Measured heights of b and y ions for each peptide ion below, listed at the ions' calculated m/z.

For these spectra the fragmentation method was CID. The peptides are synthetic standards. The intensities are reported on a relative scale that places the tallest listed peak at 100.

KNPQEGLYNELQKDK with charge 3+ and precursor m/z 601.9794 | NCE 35
243.145	5	b2
259.650	2	y4^2+
262.140	9	y2
299.153	1	b5^2+
316.192	4	y5^2+
327.664	2	b6^2+
340.198	14	b3
380.714	3	y6^2+
384.206	2	b7^2+
390.235	10	y3
437.735	14	y7^2+
465.738	2	b8^2+
468.257	9	b4
518.293	17	y4
519.267	25	y8^2+
522.759	7	b9^2+
575.809	11	y9^2+
587.280	18	b10^2+
597.299	1	b5
631.377	27	y5
643.822	5	b11^2+
654.321	13	b6
668.841	15	y11^2+
707.852	6	b12^2+
732.870	20	y12^2+
760.420	19	y6
767.405	33	b7
771.899	13	b13^2+
781.396	100	y13^2+
829.413	19	b14^2+
838.418	17	y14^2+
874.463	22	y7
930.468	9	b8
1037.526	7	y8
1044.511	2	b9
1173.553	4	b10
1207.632	1	y10
1286.638	2	b11
1336.674	1	y11

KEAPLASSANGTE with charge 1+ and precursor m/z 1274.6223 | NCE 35
420.173	2	y4
491.210	4	y5
539.319	15	b5
578.242	5	y6
610.356	34	b6
665.274	5	y7
697.388	27	b7
736.311	10	y8
784.420	21	b8
849.395	2	y9
855.457	43	b9
946.448	100	y10
969.500	59	b10
1017.485	56	y11
1026.521	23	b11
1127.569	67	b12
1146.527	9	y12

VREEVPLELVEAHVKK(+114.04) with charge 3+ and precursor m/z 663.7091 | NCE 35
256.177	2	b2
257.635	4	b4^2+
261.156	6	y1
313.193	15	y4^2+
348.711	9	y5^2+
355.695	18	b6^2+
385.219	4	b3
389.251	29	y2
412.237	6	b7^2+
413.233	12	y6^2+
462.767	34	y7^2+
476.759	50	b8^2+
488.319	37	y3
514.262	17	b4
519.309	30	y8^2+
533.301	55	b9^2+
582.835	14	b10^2+
583.830	23	y9^2+
613.330	49	b5
625.378	100	y4
640.372	12	y10^2+
647.356	36	b11^2+
682.875	8	b12^2+
688.898	12	y11^2+
696.415	41	y5
710.383	7	b6
738.433	17	y12^2+
751.404	44	b13^2+
800.938	35	b14^2+
802.954	18	y13^2+
823.467	25	b7
825.458	82	y6
864.986	9	b15^2+
867.475	9	y14^2+
924.526	30	y7
945.526	3	y15^2+
952.510	66	b8
1037.610	11	y8
1065.594	31	b9
1164.662	9	b10
1166.653	3	y9
1293.705	4	b11
1364.742	7	b12

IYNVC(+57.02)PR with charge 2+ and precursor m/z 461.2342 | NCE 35
272.172	10	y2
277.155	30	b2
323.160	2	y5^2+
391.198	14	b3
404.692	5	y6^2+
432.202	24	y3
490.266	9	b4
531.271	17	y4
645.314	100	y5
650.297	6	b5
808.377	7	y6

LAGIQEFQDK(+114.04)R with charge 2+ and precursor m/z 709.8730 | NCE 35
242.150	17	b3
355.234	12	b4
417.257	100	y2
483.293	12	b5
532.284	38	y3
532.760	10	y7^2+
589.302	19	y8^2+
612.335	12	b6
617.812	97	y9^2+
622.817	2	b10^2+
653.331	65	y10^2+
660.342	41	y4
759.404	8	b7
807.411	57	y5
887.462	9	b8
936.453	60	y6
1002.489	51	b9
1064.512	78	y7
1177.596	1	y8
1234.617	5	y9
1244.627	11	b10

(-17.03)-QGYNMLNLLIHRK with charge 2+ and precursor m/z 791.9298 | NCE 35
303.214	10	y2
332.124	2	b3
440.273	34	y3
446.167	35	b4
447.288	8	y7^2+
503.830	5	y8^2+
553.357	44	y4
569.350	6	y9^2+
577.208	100	b5
626.371	5	y10^2+
666.441	36	y5
690.292	16	b6
707.903	3	y11^2+
718.877	45	b12^2+
736.414	1	y12^2+
779.525	19	y6
804.334	6	b7
893.568	49	y7
917.419	93	b8
1006.652	27	y8
1030.503	11	b9
1137.693	6	y9
1143.587	2	b10
1280.646	12	b11
1436.747	4	b12

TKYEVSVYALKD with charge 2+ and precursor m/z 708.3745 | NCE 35
230.150	13	b2
262.140	11	y2
375.224	10	y3
393.213	12	b3
446.261	9	y4
447.750	4	y8^2+
512.271	2	y9^2+
521.266	3	b9^2+
522.256	11	b4
577.808	3	b10^2+
593.803	5	y10^2+
609.324	24	y5
621.324	23	b5
641.856	12	b11^2+
657.851	16	y11^2+
795.425	38	y7
807.425	18	b7
894.493	25	y8
970.488	13	b8
1023.536	34	y9
1041.525	17	b9
1154.609	61	b10
1186.599	100	y10

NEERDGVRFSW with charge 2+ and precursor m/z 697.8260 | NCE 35
205.097	2	y1
244.093	1	b2
292.129	4	y2
373.135	3	b3
400.680	4	b7^2+
439.198	2	y3
478.731	15	b8^2+
511.762	36	y8^2+
529.237	6	b4
552.265	6	b9^2+
576.283	100	y9^2+
595.299	16	y4
640.805	4	y10^2+
644.263	39	b5
751.389	50	y6
800.353	5	b7
866.416	10	y7
1190.555	1	b10